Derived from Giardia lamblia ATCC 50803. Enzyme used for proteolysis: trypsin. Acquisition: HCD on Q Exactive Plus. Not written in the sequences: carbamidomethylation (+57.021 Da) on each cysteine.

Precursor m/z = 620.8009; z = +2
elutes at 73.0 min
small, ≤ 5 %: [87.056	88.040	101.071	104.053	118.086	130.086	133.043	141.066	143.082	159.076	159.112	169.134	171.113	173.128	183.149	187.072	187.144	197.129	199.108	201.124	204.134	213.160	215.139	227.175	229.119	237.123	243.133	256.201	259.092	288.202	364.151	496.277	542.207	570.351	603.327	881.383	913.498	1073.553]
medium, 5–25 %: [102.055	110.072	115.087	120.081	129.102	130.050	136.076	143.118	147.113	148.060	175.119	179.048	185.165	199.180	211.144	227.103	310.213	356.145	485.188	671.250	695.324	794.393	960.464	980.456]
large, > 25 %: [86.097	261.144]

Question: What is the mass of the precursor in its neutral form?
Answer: Result 1239.587 Da; calc: (m/z − 1.00728) × 2.

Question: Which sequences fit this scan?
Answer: ADPEEEPLVIE
How sure: firm, 99%
Alternative assignments: none in contention

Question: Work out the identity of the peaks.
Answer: {"immonium L/I": 86.10, "y2": 261.14, "y1": 148.06, "int. PEEE": 485.19, "int. PE": 227.10, "int. PLV": 310.21, "int. PEE": 356.15, "int. PL": 211.14, "immonium E": 102.06, "int. LV-CO": 185.17, "b6": 671.25, "int. PEEEPL": 695.32, "y1-H2O": 130.05, "b9": 980.46, "int. LV": 213.16, "b8": 881.38, "int. PL-CO": 183.15, "b2": 187.07, "a2": 159.08, "y5": 570.35, "int. PE-CO": 199.11, "int. EE": 259.09, "b5": 542.21, "immonium D": 88.04, "y2-H2O": 243.13}

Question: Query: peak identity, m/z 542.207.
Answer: m/z 542.207 is assigned as b5, that is, the first 5 residues (ADPEE), charge 1+.

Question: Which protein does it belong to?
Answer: Multidrug MFS transporter (GL50803_008444, A0A644F7K5, Giardia intestinalis), residues 649 to 659.

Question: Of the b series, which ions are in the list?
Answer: b2, b5, b6, b8 and b9.

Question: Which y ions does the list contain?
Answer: y1, y2 and y5.